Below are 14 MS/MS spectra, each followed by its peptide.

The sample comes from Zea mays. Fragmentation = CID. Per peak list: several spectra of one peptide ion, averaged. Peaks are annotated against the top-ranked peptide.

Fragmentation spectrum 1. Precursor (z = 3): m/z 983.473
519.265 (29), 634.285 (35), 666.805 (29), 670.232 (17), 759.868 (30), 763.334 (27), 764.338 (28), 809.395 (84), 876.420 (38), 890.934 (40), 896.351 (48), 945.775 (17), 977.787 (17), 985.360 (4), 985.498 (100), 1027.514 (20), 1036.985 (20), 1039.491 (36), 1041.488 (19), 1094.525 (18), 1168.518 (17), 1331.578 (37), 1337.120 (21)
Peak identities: y5 519.265; y6 634.285; b13++ 759.868; y7 763.334; b14++ 809.395; y8 876.420; b15++ 890.934; b7 896.351; y24+++ 945.775; p-NH3+++ 977.787; b17++ 1036.985; y9 1039.491; y10 1168.518; y11 1331.578
Plausible peptides:
1. LYGC(+57.02)C(+57.02)LEGNKPLLVYEYLEN(+0.98)GSLDK (fairly confident)
Residues the ladder does not order: Y2-E7, G8-L13, G21-K25

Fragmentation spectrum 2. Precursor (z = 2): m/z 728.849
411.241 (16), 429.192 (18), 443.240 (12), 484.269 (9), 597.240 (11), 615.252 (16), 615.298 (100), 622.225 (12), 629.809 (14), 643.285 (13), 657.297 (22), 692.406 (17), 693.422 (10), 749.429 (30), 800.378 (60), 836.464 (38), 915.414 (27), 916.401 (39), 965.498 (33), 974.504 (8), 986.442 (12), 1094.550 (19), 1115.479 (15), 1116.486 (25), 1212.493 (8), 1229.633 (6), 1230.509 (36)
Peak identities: internal IDEA 429.192; y6 615.298; b6 657.297; y8 800.378; y9 915.414; y10 986.442; y11 1115.479; y12-H2O 1212.493; y12 1230.509
Plausible peptides:
1. LIDEADANPNDAAK (fairly confident)
Residues the ladder does not order: A7-N8, P9-K14

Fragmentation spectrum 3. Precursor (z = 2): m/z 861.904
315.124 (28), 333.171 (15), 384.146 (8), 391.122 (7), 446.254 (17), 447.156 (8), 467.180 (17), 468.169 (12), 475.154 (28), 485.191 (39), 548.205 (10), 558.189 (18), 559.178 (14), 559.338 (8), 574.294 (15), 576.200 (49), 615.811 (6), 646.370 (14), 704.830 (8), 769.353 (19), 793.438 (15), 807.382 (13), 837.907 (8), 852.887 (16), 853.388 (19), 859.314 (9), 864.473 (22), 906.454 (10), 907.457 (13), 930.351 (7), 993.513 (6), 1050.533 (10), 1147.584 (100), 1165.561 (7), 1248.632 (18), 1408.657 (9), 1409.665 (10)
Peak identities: b3 315.124; y3 333.171; internal EC(+57.02)T 391.122; y4 446.254; a4 447.156; b4 475.154; a5 548.205; b5-H2O 558.189; b5-NH3 559.178; y5 559.338; y11++ 574.294; b5 576.200; y12-H2O++ 615.811; y6 646.370; y13++ 704.830; y14++ 769.353; y7 793.438; p-H2O++ 852.887; p-H2O++ isotope 853.388; b8 859.314; y8 864.473; b9 930.351; y9 993.513; y10 1050.533; y11 1147.584; y12 1248.632; y13 1408.657; y13 isotope 1409.665
Plausible peptides:
1. NAEC(+57.02)TPGEAFSILGEK (confident)
Residues the ladder does not order: N1-A2, G14-K16

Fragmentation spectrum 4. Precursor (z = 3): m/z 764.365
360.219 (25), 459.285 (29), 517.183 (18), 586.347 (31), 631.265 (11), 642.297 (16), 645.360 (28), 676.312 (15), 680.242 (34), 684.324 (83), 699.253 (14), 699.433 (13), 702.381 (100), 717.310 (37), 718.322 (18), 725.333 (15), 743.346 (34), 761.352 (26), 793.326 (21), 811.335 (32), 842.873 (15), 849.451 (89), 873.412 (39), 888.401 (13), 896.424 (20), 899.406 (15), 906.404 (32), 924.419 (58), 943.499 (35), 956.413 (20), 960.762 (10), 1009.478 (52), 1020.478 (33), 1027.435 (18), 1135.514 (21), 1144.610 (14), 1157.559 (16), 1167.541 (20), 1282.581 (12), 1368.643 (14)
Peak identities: y3 360.219; y4 459.285; b7-H2O 642.297; y5 645.360; y11++ 684.324; y6 702.381; b8-H2O 743.346; b8 761.352; y7 849.451; a9 896.424; b9-H2O 906.404; b9 924.419; y8 1009.478; b11 1135.514; b12 1282.581
Plausible peptides:
1. LIN(+0.98)GSSSTYPNFC(+57.02)FGWVNVK (fairly confident)
Residues the ladder does not order: L1-T8, P10-N11, N18-K20

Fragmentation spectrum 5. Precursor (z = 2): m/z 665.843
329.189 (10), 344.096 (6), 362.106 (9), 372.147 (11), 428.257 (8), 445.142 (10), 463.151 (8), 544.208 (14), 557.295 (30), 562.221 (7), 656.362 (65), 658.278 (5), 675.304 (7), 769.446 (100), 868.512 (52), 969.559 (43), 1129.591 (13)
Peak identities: y3 329.189; b3-H2O 344.096; b3 362.106; y4 428.257; b4-H2O 445.142; b4 463.151; b5-H2O 544.208; y5 557.295; b5 562.221; y6 656.362; b6-NH3 658.278; b6 675.304; y7 769.446; y8 868.512; y9 969.559; y10 1129.591
Plausible peptides:
1. NSC(+57.02)TVIVEVGPR (confident)
Residues the ladder does not order: N1-S2, G10-R12

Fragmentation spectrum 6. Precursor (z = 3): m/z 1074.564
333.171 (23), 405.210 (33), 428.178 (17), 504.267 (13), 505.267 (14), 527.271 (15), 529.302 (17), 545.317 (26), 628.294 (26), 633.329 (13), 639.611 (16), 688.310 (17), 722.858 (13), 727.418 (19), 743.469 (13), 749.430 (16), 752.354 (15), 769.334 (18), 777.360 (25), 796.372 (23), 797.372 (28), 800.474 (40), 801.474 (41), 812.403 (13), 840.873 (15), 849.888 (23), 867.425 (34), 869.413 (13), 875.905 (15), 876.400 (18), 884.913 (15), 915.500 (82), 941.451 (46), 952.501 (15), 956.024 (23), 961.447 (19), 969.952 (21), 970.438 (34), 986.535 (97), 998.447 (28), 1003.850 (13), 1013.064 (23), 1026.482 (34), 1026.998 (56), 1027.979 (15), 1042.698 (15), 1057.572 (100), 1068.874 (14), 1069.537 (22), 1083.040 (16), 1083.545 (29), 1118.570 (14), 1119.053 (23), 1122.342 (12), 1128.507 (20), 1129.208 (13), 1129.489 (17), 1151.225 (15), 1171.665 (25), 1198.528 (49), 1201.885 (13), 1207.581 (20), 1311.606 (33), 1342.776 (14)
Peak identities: y3 333.171; b3 405.210; b4 504.267; y11++ 529.302; y5 545.317; b5 633.329; y15++ 727.418; y7 743.469; b6 796.372; y8 800.474; y8 isotope 801.474; b7 867.425; y9 915.500; y21++ 956.024; y10 986.535; b8 998.447; y11 1057.572; p-NH3+++ 1068.874; b10 1198.528; b11 1311.606
Plausible peptides:
1. LYQVEYAMEAIGNAGSALGILAADGVVLVGEK (confident)
Residues the ladder does not order: L1-Q3, E9-A10, G12-A17, L18-L21, L28-V29, G30-K32

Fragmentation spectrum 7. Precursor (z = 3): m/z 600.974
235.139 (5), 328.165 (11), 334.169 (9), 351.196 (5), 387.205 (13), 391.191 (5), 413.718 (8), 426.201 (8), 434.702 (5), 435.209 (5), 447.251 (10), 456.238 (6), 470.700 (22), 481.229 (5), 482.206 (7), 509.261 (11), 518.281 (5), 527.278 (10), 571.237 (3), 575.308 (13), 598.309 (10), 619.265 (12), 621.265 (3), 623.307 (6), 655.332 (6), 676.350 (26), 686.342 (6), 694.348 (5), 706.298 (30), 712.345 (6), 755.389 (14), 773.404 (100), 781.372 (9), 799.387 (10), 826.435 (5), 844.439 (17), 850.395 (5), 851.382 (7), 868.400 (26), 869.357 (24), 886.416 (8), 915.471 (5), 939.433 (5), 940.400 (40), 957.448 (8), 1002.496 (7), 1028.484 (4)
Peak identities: b4-H2O 351.196; y9++ 387.205; y10-H2O++ 413.718; y5 447.251; b5 456.238; b6-H2O 509.261; y6 518.281; b6 527.278; y7 575.308; b7 598.309; b8 655.332; y8 676.350; b9-H2O 694.348; b9 712.345; y9-H2O 755.389; y9 773.404; b10-H2O 781.372; b10 799.387; y10-H2O 826.435; y10 844.439; b11-H2O 868.400; b11 886.416; y11 915.471; b12-H2O 939.433; b12 957.448; y12 1002.496; b13 1028.484
Plausible peptides:
1. PLSASAAGGSSAAPTGATAAGK (confident)
Residues the ladder does not order: P1-S5, T18-K22

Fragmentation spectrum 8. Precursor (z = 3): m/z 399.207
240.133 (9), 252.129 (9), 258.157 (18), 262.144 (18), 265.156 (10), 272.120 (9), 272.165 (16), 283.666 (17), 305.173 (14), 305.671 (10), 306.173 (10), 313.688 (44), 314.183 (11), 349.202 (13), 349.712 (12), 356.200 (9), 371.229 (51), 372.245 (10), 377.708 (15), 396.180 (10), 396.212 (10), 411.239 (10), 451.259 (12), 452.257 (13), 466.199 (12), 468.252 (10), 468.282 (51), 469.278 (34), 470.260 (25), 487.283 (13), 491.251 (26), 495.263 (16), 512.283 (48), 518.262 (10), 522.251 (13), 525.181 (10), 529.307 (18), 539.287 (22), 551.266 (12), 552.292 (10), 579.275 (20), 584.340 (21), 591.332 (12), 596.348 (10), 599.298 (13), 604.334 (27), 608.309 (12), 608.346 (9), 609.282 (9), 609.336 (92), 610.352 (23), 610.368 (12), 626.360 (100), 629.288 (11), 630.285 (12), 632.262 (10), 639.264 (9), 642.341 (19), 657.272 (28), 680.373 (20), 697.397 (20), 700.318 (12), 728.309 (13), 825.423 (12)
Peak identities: b6++ 272.120; y3 371.229; y4-NH3 451.259; y4 468.282; y4 isotope 469.278; y6 596.348; b8-H2O 639.264; b8 657.272; a9 700.318; b9 728.309
Plausible peptides:
1. PHHGGGGGAPPVR (fairly confident)
Residues the ladder does not order: P1-G6, P11-R13

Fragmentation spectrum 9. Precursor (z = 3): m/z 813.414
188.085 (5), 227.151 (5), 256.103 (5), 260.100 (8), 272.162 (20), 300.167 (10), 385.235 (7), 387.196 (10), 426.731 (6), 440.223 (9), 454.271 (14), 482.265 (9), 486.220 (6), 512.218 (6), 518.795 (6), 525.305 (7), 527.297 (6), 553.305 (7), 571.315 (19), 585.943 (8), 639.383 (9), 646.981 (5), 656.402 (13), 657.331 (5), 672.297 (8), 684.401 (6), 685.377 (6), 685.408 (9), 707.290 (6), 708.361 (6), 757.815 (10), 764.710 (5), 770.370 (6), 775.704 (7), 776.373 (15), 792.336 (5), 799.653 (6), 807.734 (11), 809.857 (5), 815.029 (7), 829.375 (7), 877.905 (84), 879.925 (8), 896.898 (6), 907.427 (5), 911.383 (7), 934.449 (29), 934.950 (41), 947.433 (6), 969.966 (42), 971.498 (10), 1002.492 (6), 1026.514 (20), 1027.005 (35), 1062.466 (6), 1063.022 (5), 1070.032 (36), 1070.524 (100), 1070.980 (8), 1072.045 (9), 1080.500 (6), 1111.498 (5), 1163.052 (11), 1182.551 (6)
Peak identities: internal SLA 272.162; b2 300.167; internal SLAL 385.235; b3 387.196; b4-H2O 482.265; b5-H2O 553.305; b5 571.315; a6 656.402; b6 684.401; y20+++ 775.704; p-NH3+++ 807.734; y14++ 829.375; y15++ 877.905; y16++ 934.449; y16++ isotope 934.950; y17++ 969.966; y18++ 1026.514; y18++ isotope 1027.005; y19++ 1070.032; y20++ 1163.052
Plausible peptides:
1. LWSLALPLGADRDHEFC(+57.02)NPVK (fairly confident)
Residues the ladder does not order: L8-K21

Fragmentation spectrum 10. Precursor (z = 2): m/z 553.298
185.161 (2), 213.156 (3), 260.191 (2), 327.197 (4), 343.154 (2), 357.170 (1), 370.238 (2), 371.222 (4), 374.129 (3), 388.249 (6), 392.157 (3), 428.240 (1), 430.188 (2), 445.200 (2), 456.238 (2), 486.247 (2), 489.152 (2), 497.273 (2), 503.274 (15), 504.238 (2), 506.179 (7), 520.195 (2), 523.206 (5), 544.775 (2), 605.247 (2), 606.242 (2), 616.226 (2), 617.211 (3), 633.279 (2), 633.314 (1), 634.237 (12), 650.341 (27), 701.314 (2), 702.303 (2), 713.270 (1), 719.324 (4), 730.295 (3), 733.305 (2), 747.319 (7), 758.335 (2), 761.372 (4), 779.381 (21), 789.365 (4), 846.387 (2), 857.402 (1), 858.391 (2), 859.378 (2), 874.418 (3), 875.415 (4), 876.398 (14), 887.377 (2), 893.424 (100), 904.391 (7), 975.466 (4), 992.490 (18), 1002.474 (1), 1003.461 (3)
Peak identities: a2 185.161; b2 213.156; y2 260.191; b3 327.197; internal VNE 343.154; internal DQI 357.170; y3-H2O 370.238; y3-NH3 371.222; y3 388.249; a4 428.240; b4 456.238; y4-NH3 486.247; y4 503.274; internal FDQI 504.238; internal NEFD 506.179; internal EFDQ 520.195; p-NH3++ 544.775; y5-NH3 633.314; y5 650.341; y6-H2O 761.372; y6 779.381; b7 846.387; y7-H2O 875.415; y7-NH3 876.398; y7 893.424; y8-NH3 975.466; y8 992.490
Plausible peptides:
1. LVNEFDQIK (confident)
Residues the ladder does not order: I8-K9

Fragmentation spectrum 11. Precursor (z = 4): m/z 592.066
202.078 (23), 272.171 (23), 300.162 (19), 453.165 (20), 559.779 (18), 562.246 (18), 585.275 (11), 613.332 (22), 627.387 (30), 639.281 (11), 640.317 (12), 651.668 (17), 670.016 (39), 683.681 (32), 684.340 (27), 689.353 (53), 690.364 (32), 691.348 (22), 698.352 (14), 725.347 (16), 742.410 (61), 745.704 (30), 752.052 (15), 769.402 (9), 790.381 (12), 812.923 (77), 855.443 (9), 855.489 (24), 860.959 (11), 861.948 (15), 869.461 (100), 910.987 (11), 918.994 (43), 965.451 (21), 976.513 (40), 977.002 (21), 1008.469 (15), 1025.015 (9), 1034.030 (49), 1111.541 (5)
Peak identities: a2 272.171; b2 300.162; y5 627.387; y17+++ 689.353; y11++ 691.348; y6 742.410; y12++ 769.402; y13++ 812.923; y7 855.489; y14-NH3++ 860.959; y14++ 869.461; y15++ 918.994; y16++ 976.513; y16++ isotope 977.002; y17-NH3++ 1025.015
Plausible peptides:
1. LWNDVISRPQDWIDNRPLK (confident)
Residues the ladder does not order: L1-W2, P9-W12, N15-K19

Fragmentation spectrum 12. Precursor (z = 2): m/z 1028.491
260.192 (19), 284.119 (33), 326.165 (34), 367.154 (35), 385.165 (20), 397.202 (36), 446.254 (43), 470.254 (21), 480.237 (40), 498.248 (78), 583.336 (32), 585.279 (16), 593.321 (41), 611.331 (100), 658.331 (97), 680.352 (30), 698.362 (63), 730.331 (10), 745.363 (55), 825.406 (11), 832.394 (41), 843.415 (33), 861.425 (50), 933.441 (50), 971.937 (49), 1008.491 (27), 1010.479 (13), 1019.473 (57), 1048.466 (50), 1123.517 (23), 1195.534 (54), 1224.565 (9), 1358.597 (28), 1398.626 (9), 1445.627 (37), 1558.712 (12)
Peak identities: y2 260.192; internal PDA 284.119; b3 326.165; internal PDAT 385.165; b4 397.202; y4 446.254; a5 470.254; b5-H2O 480.237; b5 498.248; a6 583.336; internal PDATLS 585.279; b6-H2O 593.321; b6 611.331; y6 658.331; b7-H2O 680.352; b7 698.362; y7 745.363; y8 832.394; b8-H2O 843.415; b8 861.425; y9 933.441; y18++ 971.937; b9 1008.491; p-H2O++ 1019.473; y10 1048.466; b10 1123.517; y11 1195.534; b11 1224.565; y12 1358.597; b13 1398.626; y13 1445.627; y14 1558.712
Plausible peptides:
1. LPDATLSYFDTSSPDGELK (confident)
Residues the ladder does not order: P2-D3, P14-D15, G16-E17, L18-K19

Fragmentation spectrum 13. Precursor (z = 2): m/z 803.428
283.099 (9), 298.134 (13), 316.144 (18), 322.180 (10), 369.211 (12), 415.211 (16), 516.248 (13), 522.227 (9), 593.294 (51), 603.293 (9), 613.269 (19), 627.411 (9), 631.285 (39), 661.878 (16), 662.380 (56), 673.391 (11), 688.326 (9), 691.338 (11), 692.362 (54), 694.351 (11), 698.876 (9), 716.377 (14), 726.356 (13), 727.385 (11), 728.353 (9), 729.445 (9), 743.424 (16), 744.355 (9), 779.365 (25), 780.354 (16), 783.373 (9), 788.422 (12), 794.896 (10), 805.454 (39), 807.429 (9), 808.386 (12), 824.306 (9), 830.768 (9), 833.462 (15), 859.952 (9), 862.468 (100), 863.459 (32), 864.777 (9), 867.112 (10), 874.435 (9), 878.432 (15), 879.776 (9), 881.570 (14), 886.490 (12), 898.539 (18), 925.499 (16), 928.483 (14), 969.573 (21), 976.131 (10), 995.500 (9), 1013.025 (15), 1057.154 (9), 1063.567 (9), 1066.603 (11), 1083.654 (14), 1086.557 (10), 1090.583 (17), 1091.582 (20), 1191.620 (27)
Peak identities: b3-H2O 298.134; b3 316.144; y2 322.180; b4 415.211; b5 516.248; y5 593.294; a6 603.293; b6-H2O 613.269; b6 631.285; y6 692.362; a7 716.377; b7-H2O 726.356; b7 744.355; b8-H2O 783.373; y7-NH3 788.422; p-NH3++ 794.896; y7 805.454; y8 862.468; y8 isotope 863.459; b10-H2O 995.500; y10 1090.583; y10 isotope 1091.582; y11 1191.620
Plausible peptides:
1. LN(+0.98)SVTDLGLVGDVFR (confident)
Residues the ladder does not order: L1-S3, G11-V13, F14-R15

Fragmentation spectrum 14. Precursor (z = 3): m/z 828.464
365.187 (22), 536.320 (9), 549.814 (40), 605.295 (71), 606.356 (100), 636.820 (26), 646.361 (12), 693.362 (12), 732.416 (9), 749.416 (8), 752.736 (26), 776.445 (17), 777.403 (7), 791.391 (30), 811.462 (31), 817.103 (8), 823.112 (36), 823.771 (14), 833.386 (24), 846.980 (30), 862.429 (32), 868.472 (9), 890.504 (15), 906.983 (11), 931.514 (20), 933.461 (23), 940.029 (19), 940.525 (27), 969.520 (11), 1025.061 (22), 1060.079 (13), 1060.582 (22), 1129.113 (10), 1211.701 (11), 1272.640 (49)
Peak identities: b3 365.187; b10++ 549.814; y5 605.295; b11++ 606.356; y12++ 636.820; b12-NH3++ 646.361; y13++ 693.362; b7 749.416; y21+++ 752.736; y7 791.391; b15++ 811.462; b16++ 846.980; y8 862.429; b17++ 890.504; b18-NH3++ 931.514; y9 933.461; b18++ 940.029; b18++ isotope 940.525; y20++ 1060.079; y20++ isotope 1060.582; b11 1211.701; y12 1272.640
Plausible peptides:
1. NLHALSLVLHLPELAASVPGEFR (fairly confident)
Residues the ladder does not order: N1-L2, A4-L7, V8-H10, P12-L14, P19-R23